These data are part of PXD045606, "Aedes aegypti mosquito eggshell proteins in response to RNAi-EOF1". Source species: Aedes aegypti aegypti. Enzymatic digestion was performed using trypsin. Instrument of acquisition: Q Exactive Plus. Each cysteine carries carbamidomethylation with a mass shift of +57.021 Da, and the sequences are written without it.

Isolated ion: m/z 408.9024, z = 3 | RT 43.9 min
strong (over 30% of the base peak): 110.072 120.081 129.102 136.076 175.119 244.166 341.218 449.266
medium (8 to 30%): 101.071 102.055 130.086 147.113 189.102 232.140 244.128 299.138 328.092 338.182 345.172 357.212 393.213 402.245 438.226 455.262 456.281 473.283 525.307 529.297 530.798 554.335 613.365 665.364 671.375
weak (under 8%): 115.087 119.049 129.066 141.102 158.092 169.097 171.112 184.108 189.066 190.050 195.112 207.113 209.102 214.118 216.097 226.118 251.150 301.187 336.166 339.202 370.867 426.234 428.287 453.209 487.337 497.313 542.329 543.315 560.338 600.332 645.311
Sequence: KDLVSQVNPPK (99%)
PTMs: none | Share of listed intensity explained: 41% | Source protein: Myosin heavy chain (5566990, A0A6I8U458) | Location: 75-85 | Measured neutral mass: 1223.685 Da
Fragment matches: 147.11 is y1, 244.17 is y2, 341.22 is y3, 171.11 is y3^2, 455.26 is y4, 554.34 is y5, 244.13 is b2, 357.21 is b3, 456.28 is b4, 543.32 is b5, 671.38 is b6, 129.10 is y1-H2O, 130.09 is y1-NH3, 665.36 is y6-NH3, 426.23 is y8-NH3^2, 226.12 is b2-H2O, 339.20 is b3-H2O, 525.31 is b5-H2O, 530.80 is b10-H2O^2, 428.29 is a4, 101.07 is imm. Q